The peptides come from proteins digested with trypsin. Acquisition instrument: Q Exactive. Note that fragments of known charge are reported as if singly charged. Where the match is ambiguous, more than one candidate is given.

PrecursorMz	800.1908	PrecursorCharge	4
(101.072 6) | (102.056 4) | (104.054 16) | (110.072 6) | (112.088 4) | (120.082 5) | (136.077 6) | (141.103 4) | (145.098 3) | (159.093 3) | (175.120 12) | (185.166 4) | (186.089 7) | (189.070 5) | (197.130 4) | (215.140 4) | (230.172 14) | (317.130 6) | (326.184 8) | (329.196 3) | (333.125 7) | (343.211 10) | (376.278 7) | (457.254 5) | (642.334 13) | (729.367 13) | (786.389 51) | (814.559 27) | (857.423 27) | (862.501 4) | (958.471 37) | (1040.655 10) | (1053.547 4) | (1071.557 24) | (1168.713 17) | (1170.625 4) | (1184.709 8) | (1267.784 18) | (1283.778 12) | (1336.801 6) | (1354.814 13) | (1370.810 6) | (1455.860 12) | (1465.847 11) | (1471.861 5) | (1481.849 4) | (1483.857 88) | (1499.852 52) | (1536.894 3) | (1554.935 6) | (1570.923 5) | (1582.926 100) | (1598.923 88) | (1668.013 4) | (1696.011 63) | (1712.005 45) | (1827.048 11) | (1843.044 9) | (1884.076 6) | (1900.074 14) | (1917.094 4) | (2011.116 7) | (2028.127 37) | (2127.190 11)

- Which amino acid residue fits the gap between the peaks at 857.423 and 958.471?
  Spacing 101.048 -> threonine (T), residue mass 101.048.

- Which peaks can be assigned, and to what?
  y1 +R	175.120
y3 +PA	343.211
y4 +N	457.254
y6 +GQ	642.334
y7 +S	729.367
y8 +G	786.389
y9 +A	857.423
y10 +T	958.471
y11 +L	1071.557
y12 +V	1170.625
b4	814.559
b6 +PE	1040.655
b7 +Q	1168.713
b8 +V	1267.784
b9 +S	1354.814
b10 +E	1483.857
b11 +V	1582.926
b12 +I	1696.011
b13 +M[Oxidation]	1843.044
b14 +G	1900.074
b15 +Q	2028.127
b16 +V	2127.190
y3-NH3	326.184
y11-H2O	1053.547
b9-H2O	1336.801
b10-H2O	1465.847
b15-NH3	2011.116
a10	1455.860
a11	1554.935
a12	1668.013
internal-GQ	186.089
internal-LT-H2O	197.130
internal-LT	215.140
internal-M[Oxidation]GQ	333.125
immonium Q	101.072
immonium E	102.056
immonium M	104.054
immonium R-NH3	112.088
intact tag	230.172

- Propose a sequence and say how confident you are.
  {"[TMT6plex]-AGVK[TMT6plex]PEQVSEVIM[Oxidation]GQVLTAGSGQNPAR": "99%"}

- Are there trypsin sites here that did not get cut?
  None.

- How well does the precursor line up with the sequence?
  A theoretical m/z of 800.1893 puts the error at +1.9 ppm.